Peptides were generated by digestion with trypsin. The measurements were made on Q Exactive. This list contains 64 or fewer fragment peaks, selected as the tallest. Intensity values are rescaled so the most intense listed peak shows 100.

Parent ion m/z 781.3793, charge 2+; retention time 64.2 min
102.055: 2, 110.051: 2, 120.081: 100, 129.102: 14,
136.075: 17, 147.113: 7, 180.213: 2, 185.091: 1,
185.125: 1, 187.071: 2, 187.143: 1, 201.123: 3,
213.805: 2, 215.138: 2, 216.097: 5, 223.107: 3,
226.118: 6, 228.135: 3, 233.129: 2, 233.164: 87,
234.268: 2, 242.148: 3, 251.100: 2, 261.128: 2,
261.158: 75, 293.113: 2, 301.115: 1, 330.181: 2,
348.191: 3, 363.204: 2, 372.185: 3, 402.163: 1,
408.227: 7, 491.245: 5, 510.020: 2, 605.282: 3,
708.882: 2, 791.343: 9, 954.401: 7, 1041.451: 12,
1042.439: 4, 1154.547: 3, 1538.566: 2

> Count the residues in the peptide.
It contains 13 residues.

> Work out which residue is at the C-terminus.
It is lysine (K).

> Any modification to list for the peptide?
No, none to report.

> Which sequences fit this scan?
FLFLSYGENTENK
Confidence: very strong, 98%

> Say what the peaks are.
immonium E 102.055
immonium F 120.081
y1-H2O 129.102
immonium Y 136.075
y1 147.113
int. GE 187.071
int. LS 201.123
int. NT 216.097
int. SY-CO 223.107
a2 233.164
int. SY 251.100
b2 261.158
int. GEN 301.115
int. FLS-H2O 330.181
int. FLS 348.191
y3-H2O 372.185
int. GENT 402.163
b3 408.227
y4 491.245
y5 605.282
y7 791.343
y8 954.401
y9 1041.451
y10 1154.547

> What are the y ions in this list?
y1, y4, y5, y7, y8, y9 and y10.

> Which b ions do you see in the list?
b2 and b3.

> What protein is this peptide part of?
4-alpha-L-fucosyltransferase (HMPREF9195_00275, A0AA87TH37, Treponema medium), residues 32 to 44.